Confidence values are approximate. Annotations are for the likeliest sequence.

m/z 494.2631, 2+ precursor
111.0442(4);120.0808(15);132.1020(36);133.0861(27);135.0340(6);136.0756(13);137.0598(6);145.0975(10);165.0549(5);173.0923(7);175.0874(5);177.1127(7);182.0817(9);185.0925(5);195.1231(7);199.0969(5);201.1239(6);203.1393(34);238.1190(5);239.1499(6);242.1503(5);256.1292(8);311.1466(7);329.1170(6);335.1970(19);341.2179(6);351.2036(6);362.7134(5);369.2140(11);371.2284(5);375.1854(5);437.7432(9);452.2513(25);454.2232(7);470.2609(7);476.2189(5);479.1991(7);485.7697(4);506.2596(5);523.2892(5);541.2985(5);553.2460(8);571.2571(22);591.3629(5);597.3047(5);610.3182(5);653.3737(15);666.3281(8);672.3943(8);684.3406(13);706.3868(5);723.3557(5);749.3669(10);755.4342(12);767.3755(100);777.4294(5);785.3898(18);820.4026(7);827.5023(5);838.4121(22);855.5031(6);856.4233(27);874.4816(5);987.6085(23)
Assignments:
mz,ion
132.1020,y1+
145.0975,internal TA-CO
173.0923,internal TA
185.0925,b2+
203.1393,y2+
238.1190,internal PGT-H2O
256.1292,internal PGT
369.2140,internal PGTL
470.2609,internal PGTLT
541.2985,internal PGTLTA
553.2460,b6-H2O+
571.2571,b6+
597.3047,internal PMPGTL
666.3281,b7-H2O+
672.3943,y7+
684.3406,b7+
767.3755,b8-H2O+
785.3898,b8+
838.4121,b9-H2O+
856.4233,b9+
Ranking:
1. SPMPGTLTAL: 0.99
Modified residues: none; Calculated monoisotopic mass: 986.5107 Da; Error: +1.0 ppm; Intensity explained: 50%

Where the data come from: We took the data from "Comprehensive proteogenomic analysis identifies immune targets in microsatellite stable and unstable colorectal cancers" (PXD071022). In terms of species, the sample is from Homo sapiens. Sample details: material: primary tumor tissue (colon); clinical group: colorectal adenocarcinoma; extract: HLA class I peptides (W6/32 immunoprecipitation). The samples were not digested with a protease. The mass spectrometer was Orbitrap Ascend.